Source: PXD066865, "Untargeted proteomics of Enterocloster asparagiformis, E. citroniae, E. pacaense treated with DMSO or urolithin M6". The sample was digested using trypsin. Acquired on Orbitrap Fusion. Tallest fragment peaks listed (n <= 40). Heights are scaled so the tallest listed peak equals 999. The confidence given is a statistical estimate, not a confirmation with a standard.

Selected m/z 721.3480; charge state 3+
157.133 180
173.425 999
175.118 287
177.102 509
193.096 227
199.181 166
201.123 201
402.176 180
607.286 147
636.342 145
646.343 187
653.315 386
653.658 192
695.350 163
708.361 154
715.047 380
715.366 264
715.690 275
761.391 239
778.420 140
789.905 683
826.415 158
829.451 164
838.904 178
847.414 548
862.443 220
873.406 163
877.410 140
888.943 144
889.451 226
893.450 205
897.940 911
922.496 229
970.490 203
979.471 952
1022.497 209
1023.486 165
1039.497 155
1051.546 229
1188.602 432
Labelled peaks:
* 175.118 = y1
* 646.343 = y5
* 922.496 = y7
* 1051.546 = y8
* 1188.602 = y9
* 761.391 = y12²⁺
* 789.905 = y13²⁺
* 847.414 = y14²⁺
* 897.940 = y15²⁺
* 979.471 = y16²⁺
* 653.315 = y16³⁺
* 838.904 = y14-NH3²⁺
* 888.943 = y15-H2O²⁺
* 177.102 = a2
* 889.451 = y15-H2O²⁺ 13C
Possible sequences:
  GFYTDGPHVHEYLQELTR [99%]
Calculated monoisotopic mass: 2161.0229 Da | Error: -0.3 ppm | Intensity explained: 52% | Cleavages seen: 10 of 17 | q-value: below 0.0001 | From protein: Alpha,alpha-phosphotrehalase (treC, A0ABV1D0W0) | Residues: 217-234 | Measured neutral mass: 2161.022 Da